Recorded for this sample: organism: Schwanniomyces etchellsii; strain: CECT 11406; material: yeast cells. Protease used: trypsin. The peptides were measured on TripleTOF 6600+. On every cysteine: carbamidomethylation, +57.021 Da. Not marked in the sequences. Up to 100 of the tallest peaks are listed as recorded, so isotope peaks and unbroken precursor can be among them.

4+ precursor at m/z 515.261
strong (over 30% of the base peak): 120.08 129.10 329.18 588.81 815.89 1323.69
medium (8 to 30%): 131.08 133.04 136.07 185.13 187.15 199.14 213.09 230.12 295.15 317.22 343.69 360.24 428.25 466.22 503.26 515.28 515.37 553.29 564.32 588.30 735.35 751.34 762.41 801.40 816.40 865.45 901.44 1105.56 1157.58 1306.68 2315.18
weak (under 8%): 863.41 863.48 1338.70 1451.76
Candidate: VSAAVCFFATDIHNHALGK
Probability: 0.90
Monoisotopic mass: 2057.0153 Da
Matched intensity: 46%
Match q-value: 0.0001
Annotation: 120.08 [F immonium] | 133.04 [C(cam) immonium] | 317.22 [y3+] | 329.18 [b4+] | 428.25 [b5+] | 553.29 [y10++] | 588.81 [y11++] | 735.35 [b7+] | 815.89 [y14++] | 1105.56 [y10+] | 1306.68 [y12-NH3+] | 1323.69 [y12+]